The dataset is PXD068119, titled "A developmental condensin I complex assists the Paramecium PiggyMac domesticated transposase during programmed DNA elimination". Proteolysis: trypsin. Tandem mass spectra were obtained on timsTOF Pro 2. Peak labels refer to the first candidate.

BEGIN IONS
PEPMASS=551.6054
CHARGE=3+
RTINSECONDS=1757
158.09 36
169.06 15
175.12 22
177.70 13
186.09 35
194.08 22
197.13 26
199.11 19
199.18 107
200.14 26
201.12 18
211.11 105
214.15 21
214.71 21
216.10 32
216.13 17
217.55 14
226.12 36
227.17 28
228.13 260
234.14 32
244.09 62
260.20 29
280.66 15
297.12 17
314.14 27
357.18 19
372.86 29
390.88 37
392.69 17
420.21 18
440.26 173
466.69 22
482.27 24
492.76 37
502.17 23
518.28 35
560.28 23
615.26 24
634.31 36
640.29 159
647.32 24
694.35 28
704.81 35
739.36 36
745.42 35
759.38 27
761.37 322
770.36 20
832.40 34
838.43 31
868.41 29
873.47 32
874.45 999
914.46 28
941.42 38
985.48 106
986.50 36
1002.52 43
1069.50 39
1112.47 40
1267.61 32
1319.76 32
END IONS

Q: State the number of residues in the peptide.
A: Its length is 15 residues.

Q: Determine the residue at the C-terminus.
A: Lysine, i.e. K.

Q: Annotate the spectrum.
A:
* 199.18 = a2
* 216.13 = y2-H2O
* 227.17 = b2
* 234.14 = y2
* 420.21 = y4
* 640.29 = y6
* 704.81 = y13-H2O++
* 739.36 = y7
* 761.37 = y14-H2O++
* 770.36 = y14++
* 868.41 = y8
* 914.46 = b8
* 1112.47 = y10

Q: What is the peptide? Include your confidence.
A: LLEGKDEEVGYDASK
Chance of being right: 0.99

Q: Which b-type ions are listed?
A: b2 and b8.

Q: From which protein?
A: Chromosome undetermined scaffold_46, whole genome shotgun sequence (GSPATT00015732001, Q3SEA9), residues 493 to 507.

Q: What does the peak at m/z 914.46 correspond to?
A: What appears at m/z 914.46 is b8, namely the first 8 residues (LLEGKDEE), charge 1+.

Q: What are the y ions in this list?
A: y2, y4, y6, y7, y8, y10 and y14.